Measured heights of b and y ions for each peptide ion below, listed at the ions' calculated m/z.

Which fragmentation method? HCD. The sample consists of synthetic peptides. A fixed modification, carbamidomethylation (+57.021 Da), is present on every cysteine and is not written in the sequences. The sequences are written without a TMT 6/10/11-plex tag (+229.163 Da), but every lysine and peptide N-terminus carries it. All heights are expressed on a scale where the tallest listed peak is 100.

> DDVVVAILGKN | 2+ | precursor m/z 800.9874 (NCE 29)
(345.197 : 24) = b1
(460.224 : 85) = b2
(490.319 : 11) = y2
(547.340 : 53) = y3
(559.292 : 45) = b3
(658.361 : 59) = b4
(660.424 : 45) = y4
(734.961 : 100) = b10^2+
(757.429 : 53) = b5
(773.508 : 28) = y5
(828.466 : 47) = b6
(844.545 : 45) = y6
(941.551 : 35) = b7
(943.614 : 34) = y7
(1042.682 : 22) = y8
(1054.635 : 21) = b8
(1111.656 : 5) = b9
(1141.751 : 23) = y9
(1256.778 : 7) = y10

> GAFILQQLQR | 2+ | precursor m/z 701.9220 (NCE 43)
(175.119 : 60) = y1
(287.192 : 29) = b1
(303.178 : 9) = y2
(358.229 : 38) = b2
(416.262 : 5) = y3
(505.297 : 96) = b3
(544.320 : 6) = y4
(618.381 : 100) = b4
(672.379 : 9) = y5
(731.465 : 43) = b5
(785.463 : 10) = y6
(859.524 : 24) = b6
(898.547 : 13) = y7
(987.582 : 11) = b7
(1045.615 : 7) = y8
(1228.725 : 8) = b9

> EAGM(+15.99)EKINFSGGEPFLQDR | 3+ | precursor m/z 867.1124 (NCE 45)
(175.119 : 100) = y1
(290.146 : 9) = y2
(359.213 : 59) = b1
(418.204 : 9) = y3
(430.250 : 22) = b2
(487.271 : 29) = b3
(531.289 : 12) = y4
(560.807 : 4) = b6^2+
(617.349 : 2) = b7^2+
(634.307 : 1) = b4
(674.371 : 2) = b8^2+
(678.357 : 6) = y5
(763.349 : 2) = b5
(775.410 : 77) = y6
(848.442 : 2) = b12^2+
(904.452 : 3) = y7
(918.994 : 3) = y14^2+
(961.474 : 7) = y8
(1018.495 : 20) = y9
(1105.527 : 20) = y10
(1252.596 : 11) = y11
(1366.639 : 15) = y12
(1479.723 : 7) = y13

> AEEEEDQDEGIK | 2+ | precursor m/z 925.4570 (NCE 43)
(301.207 : 73) = b1
(376.276 : 100) = y1
(430.250 : 73) = b2
(489.360 : 14) = y2
(546.381 : 41) = y3
(559.292 : 58) = b3
(675.424 : 32) = y4
(688.335 : 44) = b4
(817.378 : 23) = b5
(918.509 : 9) = y6
(932.405 : 56) = b6
(1033.536 : 5) = y7
(1060.463 : 9) = b7
(1175.490 : 25) = b8
(1304.533 : 8) = b9
(1361.554 : 6) = b10

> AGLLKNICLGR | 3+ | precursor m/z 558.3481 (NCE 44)
(175.119 : 49) = y1
(232.140 : 13) = y2
(301.207 : 20) = b1
(345.224 : 11) = y3
(358.229 : 25) = b2
(471.331 : 82) = b5^2+
(505.255 : 18) = y4
(528.352 : 100) = b6^2+
(545.324 : 4) = y7^2+
(584.397 : 28) = b4
(584.895 : 29) = b7^2+
(601.866 : 7) = y8^2+
(618.339 : 12) = y5
(658.408 : 5) = y9^2+
(664.910 : 20) = b8^2+
(686.918 : 17) = y10^2+
(721.452 : 2) = b9^2+
(732.382 : 16) = y6
(749.963 : 15) = b10^2+
(1089.640 : 4) = y7

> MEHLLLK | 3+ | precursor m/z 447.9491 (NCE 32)
(314.160 : 93) = b3^2+
(361.211 : 5) = b1
(370.702 : 33) = b4^2+
(376.276 : 50) = y1
(427.244 : 7) = b5^2+
(483.786 : 1) = b6^2+
(489.360 : 98) = y2
(490.253 : 59) = b2
(602.444 : 72) = y3
(627.312 : 100) = b3
(715.528 : 11) = y4
(740.396 : 10) = b4
(853.480 : 2) = b5

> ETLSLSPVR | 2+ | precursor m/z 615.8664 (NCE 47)
(175.119 : 100) = y1
(274.187 : 3) = y2
(359.213 : 45) = b1
(371.240 : 21) = y3
(458.272 : 12) = y4
(460.260 : 50) = b2
(571.356 : 7) = y5
(573.345 : 44) = b3
(658.388 : 10) = y6
(660.377 : 85) = b4
(771.472 : 7) = y7
(773.461 : 24) = b5
(860.493 : 16) = b6
(872.520 : 13) = y8

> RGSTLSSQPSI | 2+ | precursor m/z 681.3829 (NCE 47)
(132.102 : 20) = y1
(219.134 : 90) = y2
(316.187 : 100) = y3
(372.732 : 23) = b5^2+
(386.271 : 49) = b1
(416.248 : 51) = b6^2+
(443.293 : 8) = b2
(459.764 : 27) = b7^2+
(523.793 : 22) = b8^2+
(631.372 : 23) = b4
(744.457 : 20) = b5
(831.489 : 20) = b6
(918.521 : 56) = b7
(1046.579 : 19) = b8

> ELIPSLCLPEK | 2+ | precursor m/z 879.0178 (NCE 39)
(359.213 : 57) = b1
(376.276 : 23) = y1
(472.297 : 100) = b2
(505.318 : 2) = y2
(585.381 : 62) = b3
(602.371 : 69) = y3
(682.434 : 1) = b4
(715.455 : 10) = y4
(769.466 : 4) = b5
(875.486 : 8) = y5
(882.550 : 4) = b6
(988.570 : 3) = y6
(1042.580 : 5) = b7
(1075.602 : 3) = y7
(1155.665 : 4) = b8
(1172.655 : 34) = y8
(1285.739 : 3) = y9
(1398.823 : 1) = y10